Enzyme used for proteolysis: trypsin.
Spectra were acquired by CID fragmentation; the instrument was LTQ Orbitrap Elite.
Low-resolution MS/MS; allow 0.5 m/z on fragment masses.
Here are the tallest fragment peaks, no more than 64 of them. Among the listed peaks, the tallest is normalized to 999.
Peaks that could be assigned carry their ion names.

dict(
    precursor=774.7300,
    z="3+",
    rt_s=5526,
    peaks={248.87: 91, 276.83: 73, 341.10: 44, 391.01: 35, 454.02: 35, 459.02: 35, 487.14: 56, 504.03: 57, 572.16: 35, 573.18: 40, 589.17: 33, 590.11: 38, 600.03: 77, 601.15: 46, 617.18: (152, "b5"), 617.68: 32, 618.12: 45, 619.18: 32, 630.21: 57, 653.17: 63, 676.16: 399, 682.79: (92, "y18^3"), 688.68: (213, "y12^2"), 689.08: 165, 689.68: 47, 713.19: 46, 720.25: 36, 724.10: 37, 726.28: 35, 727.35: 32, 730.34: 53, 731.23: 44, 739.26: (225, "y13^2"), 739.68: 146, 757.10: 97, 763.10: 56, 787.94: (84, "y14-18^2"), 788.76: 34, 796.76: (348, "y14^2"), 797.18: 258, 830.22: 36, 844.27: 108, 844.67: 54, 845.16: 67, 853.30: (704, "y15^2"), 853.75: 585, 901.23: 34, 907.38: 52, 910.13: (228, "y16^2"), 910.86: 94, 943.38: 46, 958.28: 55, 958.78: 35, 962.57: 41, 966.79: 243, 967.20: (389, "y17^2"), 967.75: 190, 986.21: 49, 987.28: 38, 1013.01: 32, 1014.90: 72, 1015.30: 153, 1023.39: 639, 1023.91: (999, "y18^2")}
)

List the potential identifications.
YILNLIDTPGHVDFAYEVSR, probability 99%

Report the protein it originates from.
Elongation factor 4 (lepA, B5ZXQ5, Rhizobium leguminosarum), residues 82 to 101; it is shared, with other genes numbering 1.

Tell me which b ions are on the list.
b5.